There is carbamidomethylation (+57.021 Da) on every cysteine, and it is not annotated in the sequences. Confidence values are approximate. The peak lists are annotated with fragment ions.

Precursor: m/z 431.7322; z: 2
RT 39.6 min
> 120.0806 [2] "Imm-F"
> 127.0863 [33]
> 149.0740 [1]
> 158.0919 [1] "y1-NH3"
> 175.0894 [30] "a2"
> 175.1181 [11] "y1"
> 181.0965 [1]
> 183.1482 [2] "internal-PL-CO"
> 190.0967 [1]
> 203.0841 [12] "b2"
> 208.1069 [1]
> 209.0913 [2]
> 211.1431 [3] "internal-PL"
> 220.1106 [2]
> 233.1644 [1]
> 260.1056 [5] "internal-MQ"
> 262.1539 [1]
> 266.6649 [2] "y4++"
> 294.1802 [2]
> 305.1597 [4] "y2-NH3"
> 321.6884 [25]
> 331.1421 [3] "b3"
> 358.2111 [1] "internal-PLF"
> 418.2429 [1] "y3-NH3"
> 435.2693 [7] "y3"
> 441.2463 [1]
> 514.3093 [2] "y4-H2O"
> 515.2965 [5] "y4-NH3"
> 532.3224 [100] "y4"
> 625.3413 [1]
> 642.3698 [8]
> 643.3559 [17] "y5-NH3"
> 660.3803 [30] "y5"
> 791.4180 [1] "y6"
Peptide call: AMQPLFR, probability 99%
Calculated monoisotopic mass: 861.4531 Da
Precursor error: -3.8 ppm
From protein: Thioredoxin domain-containing protein 3 (NME8, Q8N427)
Location: 44-50

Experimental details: Taxonomy: Homo sapiens. The proteins underwent trypsin digestion. Spectra were acquired by HCD fragmentation.